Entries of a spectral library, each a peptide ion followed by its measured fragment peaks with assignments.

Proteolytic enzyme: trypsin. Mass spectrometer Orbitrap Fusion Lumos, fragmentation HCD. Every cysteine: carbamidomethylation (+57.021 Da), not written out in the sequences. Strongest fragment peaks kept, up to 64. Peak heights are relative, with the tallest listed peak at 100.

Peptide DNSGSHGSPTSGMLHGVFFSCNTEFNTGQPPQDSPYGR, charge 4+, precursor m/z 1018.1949
- 120.081 | 19 <F immonium>;
- 126.055 | 7;
- 138.055 | 14;
- 168.066 | 6;
- 175.119 | 7 <y1>;
- 204.087 | 16;
- 216.098 | 12 <int(NT)>;
- 231.113 | 6;
- 232.141 | 9 <y2>;
- 244.166 | 7;
- 385.173 | 20;
- 438.200 | 8 <int(PPQD)>;
- 456.210 | 33;
- 459.258 | 7;
- 460.219 | 18 <y8++>;
- 492.257 | 15 <y4>;
- 508.744 | 60 <y9++>;
- 527.247 | 33;
- 579.290 | 35 <y5>;
- 598.224 | 7 <b6>;
- 598.285 | 21;
- 618.297 | 7;
- 655.244 | 6 <b7>;
- 669.322 | 8;
- 675.318 | 25;
- 694.317 | 10 <y6>;
- 742.277 | 15 <b8>;
- 752.360 | 7;
- 761.823 | 9 <b16++>;
- 774.386 | 8;
- 811.355 | 10 <b17++>;
- 822.378 | 8 <y7>;
- 884.892 | 11 <b18++>;
- 903.433 | 6;
- 919.428 | 25 <y8>;
- 958.424 | 8 <b19++>;
- 999.460 | 6 <y9-NH3>;
- 1016.482 | 100 <y9>;
- 1032.476 | 6;
- 1059.542 | 9;
- 1060.539 | 19;
- 1118.523 | 9;
- 1119.509 | 16;
- 1158.607 | 7;
- 1159.607 | 16;
- 1201.563 | 14 <y11>;
- 1215.473 | 6 <b13>;
- 1254.027 | 6 <b24++>;
- 1258.676 | 9;
- 1259.679 | 10;
- 1265.590 | 6;
- 1266.579 | 13;
- 1328.561 | 13 <b14>;
- 1366.637 | 7;
- 1367.625 | 15;
- 1369.728 | 7;
- 1386.735 | 8;
- 1387.739 | 12;
- 1437.672 | 7;
- 1438.662 | 15;
- 1465.616 | 6 <b15>;
- 1509.703 | 10;
- 1556.836 | 5;
- 1557.843 | 10
Confidence: confident, 99%

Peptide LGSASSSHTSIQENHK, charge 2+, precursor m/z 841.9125
- 126.055 | 24;
- 127.039 | 11;
- 129.102 | 13 <y1-H2O>;
- 138.055 | 47;
- 145.050 | 12;
- 147.113 | 10 <y1>;
- 164.211 | 7;
- 168.065 | 12;
- 178.174 | 100;
- 178.183 | 50;
- 186.076 | 20;
- 193.345 | 8;
- 204.087 | 54;
- 206.151 | 7;
- 224.115 | 9;
- 240.134 | 10 <b3-H2O>;
- 250.270 | 6;
- 258.145 | 15 <b3>;
- 266.163 | 17 <y2-H2O>;
- 282.921 | 7;
- 284.172 | 14 <y2>;
- 311.172 | 10 <b4-H2O>;
- 336.787 | 8;
- 337.070 | 9;
- 345.651 | 7;
- 381.189 | 9 <y3-NH3>;
- 398.215 | 19 <y3>;
- 419.804 | 8;
- 527.257 | 12 <y4>;
- 535.933 | 9;
- 547.276 | 12 <y9++>;
- 629.992 | 8;
- 655.317 | 17 <y5>;
- 677.821 | 11 <y12++>;
- 690.740 | 8;
- 691.321 | 11 <b14-H2O++>;
- 709.332 | 13 <b8-H2O>;
- 727.339 | 12 <b8>;
- 769.348 | 11;
- 785.366 | 16 <y15++>;
- 785.870 | 19 <y15++ iso1>;
- 810.379 | 13 <b9-H2O>;
- 828.384 | 16 <b9>;
- 832.902 | 20 <p-H2O++>;
- 833.401 | 26 <p-NH3++>;
- 848.447 | 63;
- 855.433 | 21 <y7>;
- 897.408 | 11 <b10-H2O>;
- 915.420 | 10 <b10>;
- 939.457 | 10 <y8-NH3>;
- 956.481 | 26 <y8>;
- 994.500 | 33;
- 1029.513 | 11;
- 1051.532 | 20;
- 1076.519 | 11 <y9-NH3>;
- 1093.540 | 25 <y9>;
- 1156.557 | 11 <b12>;
- 1180.568 | 16 <y10>;
- 1197.586 | 14;
- 1267.597 | 12 <y11>;
- 1268.622 | 16;
- 1354.637 | 15 <y12>;
- 1399.649 | 21 <b14>;
- 1400.013 | 9
Confidence: confident, 99%

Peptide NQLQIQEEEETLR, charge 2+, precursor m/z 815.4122
- 126.055 | 7;
- 129.066 | 5;
- 132.077 | 44;
- 138.055 | 7;
- 167.056 | 7;
- 175.119 | 24 <y1>;
- 178.176 | 50;
- 178.186 | 27;
- 179.049 | 11;
- 184.072 | 5;
- 187.144 | 10 <int(TL-CO)>;
- 197.129 | 6 <int(TL-H2O)>;
- 201.123 | 6;
- 204.087 | 8;
- 209.056 | 14;
- 214.156 | 6 <int(QL-CO)>;
- 215.114 | 7 <a2>;
- 215.139 | 6 <int(TL)>;
- 225.124 | 7;
- 226.083 | 45 <b2-NH3>;
- 227.103 | 5;
- 239.095 | 9;
- 241.082 | 7 <int(EE-H2O)>;
- 242.151 | 18 <int(QL)>;
- 243.109 | 100 <b2>;
- 258.108 | 5 <int(QE)>;
- 259.093 | 6 <int(EE)>;
- 266.081 | 10;
- 285.010 | 7;
- 288.203 | 9 <y2>;
- 293.162 | 10;
- 294.145 | 5;
- 299.063 | 14;
- 311.172 | 8;
- 321.156 | 8;
- 322.140 | 6;
- 326.171 | 7;
- 339.167 | 16 <b3-NH3>;
- 353.183 | 8;
- 355.071 | 19;
- 356.194 | 47 <b3>;
- 359.029 | 7;
- 373.221 | 7;
- 389.251 | 18 <y3>;
- 449.215 | 7;
- 450.200 | 6;
- 458.226 | 7;
- 467.227 | 6 <b4-NH3>;
- 484.253 | 7 <b4>;
- 518.294 | 16 <y4>;
- 647.338 | 15 <y5>;
- 776.380 | 22 <y6>;
- 887.412 | 8 <y7-H2O>;
- 905.423 | 37 <y7>;
- 998.456 | 5;
- 1015.472 | 18 <y8-H2O>;
- 1016.457 | 25 <y8-NH3>;
- 1033.482 | 68 <y8>;
- 1146.566 | 79 <y9>;
- 1256.611 | 11 <y10-H2O>;
- 1257.603 | 29 <y10-NH3>;
- 1274.625 | 64 <y10>;
- 1284.604 | 6;
- 1387.707 | 47 <y11>
Confidence: confident, 99%